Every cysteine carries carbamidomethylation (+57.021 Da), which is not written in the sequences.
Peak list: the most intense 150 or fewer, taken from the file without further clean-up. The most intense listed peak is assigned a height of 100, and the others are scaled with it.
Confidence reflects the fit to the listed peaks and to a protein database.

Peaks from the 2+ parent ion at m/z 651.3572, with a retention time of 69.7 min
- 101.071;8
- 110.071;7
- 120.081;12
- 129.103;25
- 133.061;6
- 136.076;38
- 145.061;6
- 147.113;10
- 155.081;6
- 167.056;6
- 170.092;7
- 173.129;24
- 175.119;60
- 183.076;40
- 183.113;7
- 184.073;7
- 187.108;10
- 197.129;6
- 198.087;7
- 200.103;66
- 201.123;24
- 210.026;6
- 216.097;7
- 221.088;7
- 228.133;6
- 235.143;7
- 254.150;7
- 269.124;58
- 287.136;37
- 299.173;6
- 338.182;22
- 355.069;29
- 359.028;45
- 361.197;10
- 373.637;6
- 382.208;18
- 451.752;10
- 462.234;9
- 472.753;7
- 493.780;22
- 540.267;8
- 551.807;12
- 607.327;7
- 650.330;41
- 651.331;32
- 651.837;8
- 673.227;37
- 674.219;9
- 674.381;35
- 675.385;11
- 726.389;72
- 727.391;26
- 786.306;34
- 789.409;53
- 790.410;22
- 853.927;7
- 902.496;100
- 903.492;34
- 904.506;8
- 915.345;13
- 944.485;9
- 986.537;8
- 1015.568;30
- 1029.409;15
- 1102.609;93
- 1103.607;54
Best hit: AQSIIDEELKR [0.99]
Modified residues: none
Monoisotopic mass: 1300.6987 Da
Precursor error: +0.9 ppm
Intensity explained: 55%
Measured neutral mass: 1300.700 Da
Residues whose order the peaks leave open: A1-Q2, E7-K10
Fragment matches:
| m/z | ion |
|---|---|
| 101.071 | immonium Q |
| 173.129 | internal SI-CO |
| 175.119 | y1+ |
| 183.076 | b2-NH3+ |
| 183.113 | internal SI-H2O |
| 198.087 | internal QS-H2O |
| 200.103 | b2+ |
| 201.123 | internal SI |
| 216.097 | internal QS |
| 269.124 | b3-H2O+ |
| 287.136 | b3+ |
| 382.208 | b4-H2O+ |
| 451.752 | y7++ |
| 551.807 | y9++ |
| 607.327 | y10-NH3++ |
| 674.381 | y5+ |
| 675.385 | y5+ M+1 |
| 789.409 | y6+ |
| 790.410 | y6+ M+1 |
| 902.496 | y7+ |
| 903.492 | y7+ M+1 |
| 1015.568 | y8+ |
| 1102.609 | y9+ |
| 1103.607 | y9+ M+1 |

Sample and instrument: Digestion enzyme: trypsin. MS instrument: Q Exactive HF | fragmentation: HCD.